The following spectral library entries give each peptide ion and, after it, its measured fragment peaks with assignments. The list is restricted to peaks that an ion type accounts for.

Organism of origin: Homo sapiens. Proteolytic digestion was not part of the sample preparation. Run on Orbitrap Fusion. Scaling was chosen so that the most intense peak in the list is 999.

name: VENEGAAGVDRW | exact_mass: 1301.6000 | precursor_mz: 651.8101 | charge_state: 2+
     Mass    Height annotation
-----------------------------
  831.412       999       y_8
  703.354       627       y_6
 1074.493       503      y_10
  632.316       451       y_5
  774.387       293       y_7
  960.452       245       y_9
  229.119       195       b_2
  201.123       189       a_2
  361.200       177       y_2
  244.093       136 internal EN
 1057.469       121  y_10-NH3
  216.098        86 internal EN-CO
  226.082        83 internal EN-H2O
 1203.535        73      y_11
  301.116        58 internal NEG
  476.228        51       y_3
  102.055        26     imm E
Confidence: high, 99%

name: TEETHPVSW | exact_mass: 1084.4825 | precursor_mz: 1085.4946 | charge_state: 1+
     Mass    Height annotation
-----------------------------
  570.253       999       a_5
  598.247       626       b_5
  580.238       433   b_5-H2O
  292.130       361       y_2
  607.300       347   y_5-H2O
  488.252       343       y_4
  695.301       235       b_6
  231.098       225       b_2
  766.374       202       a_7
  794.369       189       b_7
  169.134       154 internal PV-CO
  235.119       151 internal HP
  284.161       151 internal PVS
  197.129       145 internal PV
  239.114       140 internal TH
  443.177       133   b_4-H2O
  360.141       123       b_3
  461.189       112       b_4
  211.119       112 internal TH-CO
  368.157        91 internal ETH
  350.146        88 internal ETH-H2O
  203.103        85       a_2
  863.388        78   b_8-H2O
  625.311        77       y_5
  205.097        76       y_1
  677.291        49   b_6-H2O
 1067.478        40 precursor-H2O
  470.240        29   y_4-H2O
  221.103        28 internal TH-H2O
  334.189        23 internal HPV
Confidence: high, 99%

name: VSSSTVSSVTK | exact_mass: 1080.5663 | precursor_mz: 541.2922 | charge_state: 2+
     Mass    Height annotation
-----------------------------
  982.507       999      y_10
  895.475       983       y_9
  521.295       557       y_5
  159.113       524       a_2
  129.102       483   y_1-H2O
  808.440       418       y_8
  620.361       398       y_6
  187.108       283       b_2
  964.495       283  y_10-H2O
  721.410       225       y_7
  248.161       201       y_2
  256.130       181   b_3-H2O
  147.113       135       y_1
  169.098       102   b_2-H2O
  434.261        90       y_4
  352.203        84 y_7-H2O++
  444.209        83   b_5-H2O
  347.230        71       y_3
Confidence: high, 99%

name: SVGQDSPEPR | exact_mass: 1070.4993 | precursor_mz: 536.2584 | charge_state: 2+
     Mass    Height annotation
-----------------------------
  885.407       999       y_8
  585.300       522       y_5
  159.113       461       a_2
  700.327       373       y_6
  272.172       300       y_2
  498.268       205       y_4
  187.108       120       b_2
  868.380       100   y_8-NH3
  828.385        89       y_7
  255.145        67   y_2-NH3
  101.071        29     imm Q
  301.115        27 internal GQD
  811.361        26   y_7-NH3
  682.318        24   y_6-H2O
  175.119        21       y_1
  244.129        20       b_3
  567.286        19   y_5-H2O
  867.395        18   y_8-H2O
  405.691        16 y_7-H2O++
  401.215        16       y_3
  481.242        15   y_4-NH3
  226.119        11   b_3-H2O
Confidence: high, 99%

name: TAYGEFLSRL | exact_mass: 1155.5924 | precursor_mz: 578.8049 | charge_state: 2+
     Mass    Height annotation
-----------------------------
  821.454       999       y_7
  984.517       960       y_8
  136.076       720     imm Y
  635.387       484       y_5
  145.098       298       a_2
  120.081       217     imm F
  173.092       151       b_2
  488.321       103       y_4
  764.429        88       y_6
 1055.557        76       y_9
  375.236        76       y_3
  132.102        53       y_1
  334.143        52 internal GEF
  102.055        42     imm E
Confidence: high, 99%